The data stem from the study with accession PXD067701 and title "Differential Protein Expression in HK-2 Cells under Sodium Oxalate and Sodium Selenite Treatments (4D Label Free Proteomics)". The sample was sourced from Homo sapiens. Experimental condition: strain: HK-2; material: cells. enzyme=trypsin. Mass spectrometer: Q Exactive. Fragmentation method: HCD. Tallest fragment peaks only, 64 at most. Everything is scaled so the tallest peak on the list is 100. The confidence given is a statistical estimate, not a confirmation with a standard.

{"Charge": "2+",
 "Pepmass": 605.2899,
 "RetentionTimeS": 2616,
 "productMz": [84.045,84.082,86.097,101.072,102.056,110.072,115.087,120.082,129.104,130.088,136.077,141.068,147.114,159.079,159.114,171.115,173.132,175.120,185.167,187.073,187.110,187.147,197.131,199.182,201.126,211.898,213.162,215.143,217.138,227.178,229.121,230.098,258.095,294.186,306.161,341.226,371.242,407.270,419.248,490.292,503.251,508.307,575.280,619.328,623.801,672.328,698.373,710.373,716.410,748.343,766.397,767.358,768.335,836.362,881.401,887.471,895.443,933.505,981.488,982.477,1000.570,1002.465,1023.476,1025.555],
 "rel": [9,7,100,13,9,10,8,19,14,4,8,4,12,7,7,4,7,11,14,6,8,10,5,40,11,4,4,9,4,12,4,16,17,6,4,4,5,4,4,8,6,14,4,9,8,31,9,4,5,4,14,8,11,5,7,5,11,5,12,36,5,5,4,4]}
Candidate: GEQEFEALMR
Posterior probability: 0.90
Modified residues: none
Calculated monoisotopic mass: 1208.5496 Da
Mass error: +12.9 ppm
Explained intensity: 34%
Source protein: Alpha-adducin (ADD1, P35611)
Neutral mass: 1208.565 Da
Termini: one end was not made by the enzyme
Stretches of unproven order: G1-E2
Annotation:
m/z 84.05: Imm-E-H2O
m/z 86.10: Imm-L/I
m/z 101.07: Imm-Q
m/z 102.06: Imm-E
m/z 120.08: Imm-F
m/z 159.08: a2
m/z 175.12: y1
m/z 187.07: b2
m/z 306.16: y2
m/z 419.25: y3
m/z 490.29: y4
m/z 503.25: y8-H2O(2+)
m/z 619.33: y5
m/z 766.40: y6
m/z 895.44: y7